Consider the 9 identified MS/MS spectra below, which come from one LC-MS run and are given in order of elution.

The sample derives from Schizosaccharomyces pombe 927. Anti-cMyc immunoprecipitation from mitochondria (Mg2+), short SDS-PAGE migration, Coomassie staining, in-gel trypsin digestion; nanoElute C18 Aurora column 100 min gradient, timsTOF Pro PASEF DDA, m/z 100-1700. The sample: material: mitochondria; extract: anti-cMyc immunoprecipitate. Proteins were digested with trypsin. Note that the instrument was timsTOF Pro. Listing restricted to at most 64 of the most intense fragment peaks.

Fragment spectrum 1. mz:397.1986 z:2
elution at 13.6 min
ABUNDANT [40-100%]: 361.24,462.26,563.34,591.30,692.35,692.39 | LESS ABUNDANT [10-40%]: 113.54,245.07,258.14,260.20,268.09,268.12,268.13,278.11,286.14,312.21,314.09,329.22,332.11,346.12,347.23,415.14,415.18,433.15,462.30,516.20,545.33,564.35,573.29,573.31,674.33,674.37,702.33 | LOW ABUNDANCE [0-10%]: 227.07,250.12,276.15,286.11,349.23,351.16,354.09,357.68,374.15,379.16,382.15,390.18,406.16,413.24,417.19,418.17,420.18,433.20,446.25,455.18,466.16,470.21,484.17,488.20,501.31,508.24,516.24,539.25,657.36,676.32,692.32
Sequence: TTEDSLK (0.99)
Molecular formula: C32H56N8O15
Neutral mass: 792.383 Da
Peak assignments: [(260.20, "y2"), (329.22, "y3-H2O"), (347.23, "y3"), (462.26, "y4"), (573.29, "y5-H2O"), (591.30, "y5"), (692.35, "y6")]

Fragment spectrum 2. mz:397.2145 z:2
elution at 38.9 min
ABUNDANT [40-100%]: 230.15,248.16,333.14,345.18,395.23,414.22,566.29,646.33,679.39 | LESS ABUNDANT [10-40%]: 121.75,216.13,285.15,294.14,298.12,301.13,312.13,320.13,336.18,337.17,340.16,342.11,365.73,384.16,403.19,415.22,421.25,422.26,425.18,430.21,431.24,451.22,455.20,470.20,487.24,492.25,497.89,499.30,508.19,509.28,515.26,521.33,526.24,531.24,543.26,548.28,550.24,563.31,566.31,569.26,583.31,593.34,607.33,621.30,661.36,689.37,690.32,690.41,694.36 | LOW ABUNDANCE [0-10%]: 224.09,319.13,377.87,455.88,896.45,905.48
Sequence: NLGNFTK (0.99)
Molecular formula: C35H56N10O11
Neutral mass: 792.414 Da
Peak assignments: [(230.15, "y2-H2O"), (248.16, "y2"), (285.15, "b3"), (395.23, "y3"), (492.25, "y4-NH3"), (509.28, "y4"), (548.28, "y5-H2O"), (566.29, "y5"), (661.36, "y6-H2O"), (679.39, "y6")]

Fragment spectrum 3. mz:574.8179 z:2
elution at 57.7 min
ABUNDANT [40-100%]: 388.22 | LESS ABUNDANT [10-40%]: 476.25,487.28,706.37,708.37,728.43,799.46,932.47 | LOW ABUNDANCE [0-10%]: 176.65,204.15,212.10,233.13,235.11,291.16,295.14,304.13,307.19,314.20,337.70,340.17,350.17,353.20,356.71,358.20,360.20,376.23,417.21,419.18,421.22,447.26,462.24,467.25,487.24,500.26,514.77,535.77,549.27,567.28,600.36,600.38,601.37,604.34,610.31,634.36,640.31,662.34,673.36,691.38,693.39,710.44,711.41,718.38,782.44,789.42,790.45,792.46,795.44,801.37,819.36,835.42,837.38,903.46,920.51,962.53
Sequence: SVYAQLVPSGK (0.99)
Molecular formula: C52H85N13O16
Neutral mass: 1147.621 Da
Peak assignments: [(235.11, "int(YA)"), (291.16, "y3"), (350.17, "b3"), (388.22, "y4"), (462.24, "int(VYAQ)"), (476.25, "int(YAQL)"), (487.28, "y5"), (549.27, "b5"), (662.34, "b6"), (711.41, "y7-NH3"), (728.43, "y7"), (782.44, "y8-NH3"), (799.46, "y8"), (962.53, "y9")]

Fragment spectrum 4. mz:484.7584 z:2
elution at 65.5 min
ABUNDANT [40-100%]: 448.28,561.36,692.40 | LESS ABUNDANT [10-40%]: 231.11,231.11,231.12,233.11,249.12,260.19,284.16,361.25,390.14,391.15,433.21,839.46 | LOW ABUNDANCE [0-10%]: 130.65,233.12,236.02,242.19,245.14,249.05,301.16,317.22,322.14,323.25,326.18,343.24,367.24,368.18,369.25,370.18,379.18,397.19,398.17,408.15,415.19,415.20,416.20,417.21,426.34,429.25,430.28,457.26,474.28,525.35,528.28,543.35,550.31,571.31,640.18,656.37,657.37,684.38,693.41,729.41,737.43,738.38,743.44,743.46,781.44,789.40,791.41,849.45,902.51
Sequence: EFMISTLK (0.99)
Molecular formula: C44H73N9O13S
Neutral mass: 967.502 Da
Peak assignments: [(242.19, "y2-H2O"), (249.12, "a2"), (260.19, "y2"), (343.24, "y3-H2O"), (361.25, "y3"), (408.15, "b3"), (433.21, "int(MIST)"), (448.28, "y4"), (543.35, "y5-H2O"), (561.36, "y5"), (692.40, "y6"), (839.46, "y7")]

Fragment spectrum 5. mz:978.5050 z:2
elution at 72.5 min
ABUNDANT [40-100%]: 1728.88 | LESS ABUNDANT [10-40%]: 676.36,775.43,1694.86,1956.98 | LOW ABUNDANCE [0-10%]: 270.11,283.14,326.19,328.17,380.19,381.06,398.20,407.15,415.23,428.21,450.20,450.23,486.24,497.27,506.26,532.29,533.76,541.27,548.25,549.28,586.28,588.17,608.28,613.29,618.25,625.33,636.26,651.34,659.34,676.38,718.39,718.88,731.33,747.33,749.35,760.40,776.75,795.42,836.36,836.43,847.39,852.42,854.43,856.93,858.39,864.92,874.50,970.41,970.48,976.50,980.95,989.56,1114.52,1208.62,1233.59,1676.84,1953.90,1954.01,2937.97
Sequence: NIPQTAVDDQVVGLETTR (0.90)
Molecular formula: C82H138N24O31
Neutral mass: 1954.995 Da
Peak assignments: [(398.20, "int(PQTA)"), (506.26, "y4"), (625.33, "b6"), (676.36, "y6"), (775.43, "y7"), (874.50, "y8"), (1728.88, "y16")]

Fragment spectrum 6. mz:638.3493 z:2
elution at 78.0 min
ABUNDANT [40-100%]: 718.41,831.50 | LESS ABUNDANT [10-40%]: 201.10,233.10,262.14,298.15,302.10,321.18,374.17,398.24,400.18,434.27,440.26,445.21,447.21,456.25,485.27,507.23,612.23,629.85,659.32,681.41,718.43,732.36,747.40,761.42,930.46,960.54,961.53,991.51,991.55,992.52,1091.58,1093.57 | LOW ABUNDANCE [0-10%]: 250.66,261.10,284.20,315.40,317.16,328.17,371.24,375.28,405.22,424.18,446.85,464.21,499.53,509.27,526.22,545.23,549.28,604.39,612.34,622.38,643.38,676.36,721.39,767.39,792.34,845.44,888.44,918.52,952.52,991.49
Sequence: AIMEIGNLISSK (0.90)
Molecular formula: C55H98N14O18S
Neutral mass: 1274.684 Da
Peak assignments: [(321.18, "y3"), (374.17, "int(IME)"), (398.24, "int(IGNL)"), (445.21, "b4"), (629.85, "p-NH3++"), (643.38, "y6-H2O"), (718.41, "y7"), (831.50, "y8"), (960.54, "y9"), (1091.58, "y10")]

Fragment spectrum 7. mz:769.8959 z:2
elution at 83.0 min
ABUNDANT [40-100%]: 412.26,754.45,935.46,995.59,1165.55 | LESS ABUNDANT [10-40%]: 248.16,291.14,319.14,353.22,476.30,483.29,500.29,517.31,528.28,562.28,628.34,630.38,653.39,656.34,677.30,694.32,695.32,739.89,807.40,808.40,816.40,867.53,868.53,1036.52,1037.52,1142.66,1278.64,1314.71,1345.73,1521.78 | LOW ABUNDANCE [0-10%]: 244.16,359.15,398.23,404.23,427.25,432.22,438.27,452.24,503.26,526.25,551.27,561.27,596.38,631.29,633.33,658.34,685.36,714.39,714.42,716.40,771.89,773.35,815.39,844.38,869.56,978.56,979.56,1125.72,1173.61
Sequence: LFIETQLDQFER (0.99)
Molecular formula: C70H107N17O22
Neutral mass: 1537.777 Da
Peak assignments: [(561.27, "y4-H2O"), (694.32, "y5"), (714.39, "b6-H2O"), (807.40, "y6"), (935.46, "y7"), (1036.52, "y8"), (1165.55, "y9"), (1278.64, "y10")]
Probable co-eluting peptide: LIGNFQLTGIAPAPK/2 at m/z 770.45, with y4 412.26, y5 483.29, y6 596.38, y8 754.45, y9 867.53, y10 995.59, y11 1142.66

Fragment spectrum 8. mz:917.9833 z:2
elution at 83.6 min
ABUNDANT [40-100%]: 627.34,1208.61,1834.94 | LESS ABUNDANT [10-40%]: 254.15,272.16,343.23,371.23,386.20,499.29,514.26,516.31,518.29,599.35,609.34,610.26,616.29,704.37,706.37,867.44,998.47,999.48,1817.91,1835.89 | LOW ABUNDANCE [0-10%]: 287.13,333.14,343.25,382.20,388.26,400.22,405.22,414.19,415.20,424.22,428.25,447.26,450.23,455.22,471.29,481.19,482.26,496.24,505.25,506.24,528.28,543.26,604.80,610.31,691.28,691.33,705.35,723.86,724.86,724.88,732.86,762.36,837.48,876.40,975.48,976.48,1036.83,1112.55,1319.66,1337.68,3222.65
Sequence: LSAVQQPIMYWANVSK (0.99)
Molecular formula: C84H131N21O23S
Neutral mass: 1833.952 Da
Peak assignments: [(254.15, "b3-H2O"), (272.16, "b3"), (343.23, "a4"), (371.23, "b4"), (386.20, "int(SAVQ)"), (447.26, "y4"), (471.29, "a5"), (481.19, "int(MYW)"), (482.26, "b5-NH3"), (499.29, "b5"), (505.25, "int(PIMY)"), (518.29, "y5"), (599.35, "a6"), (604.80, "y10++"), (609.34, "b6-H2O"), (610.31, "b6-NH3"), (627.34, "b6"), (691.33, "int(PIMYW)"), (704.37, "y6"), (723.86, "y12-H2O++"), (732.86, "y12++"), (762.36, "int(PIMYWA)"), (837.48, "b8"), (867.44, "y7"), (998.47, "y8"), (999.48, "y8 13C"), (1208.61, "y10"), (1319.66, "y11-NH3"), (1834.94, "p")]

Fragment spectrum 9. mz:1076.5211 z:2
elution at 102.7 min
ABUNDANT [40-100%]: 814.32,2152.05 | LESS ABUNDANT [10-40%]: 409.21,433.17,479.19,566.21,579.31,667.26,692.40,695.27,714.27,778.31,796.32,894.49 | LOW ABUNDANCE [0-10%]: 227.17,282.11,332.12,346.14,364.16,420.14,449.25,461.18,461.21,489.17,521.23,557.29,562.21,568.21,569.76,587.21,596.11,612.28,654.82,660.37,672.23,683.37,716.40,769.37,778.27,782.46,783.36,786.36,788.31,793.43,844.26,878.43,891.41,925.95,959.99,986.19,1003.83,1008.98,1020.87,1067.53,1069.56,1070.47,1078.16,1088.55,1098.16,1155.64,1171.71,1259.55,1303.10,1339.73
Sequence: FSEDSFTPSFITTIGIDFK (0.90)
Molecular formula: C101H146N20O32
Neutral mass: 2151.028 Da
Peak assignments: [(346.14, "b3-H2O"), (409.21, "y3"), (479.19, "b4"), (566.21, "b5"), (579.31, "y5"), (692.40, "y6"), (695.27, "b6-H2O"), (793.43, "y7"), (796.32, "b7-H2O"), (814.32, "b7"), (894.49, "y8"), (1067.53, "p-H2O++"), (2152.05, "p")]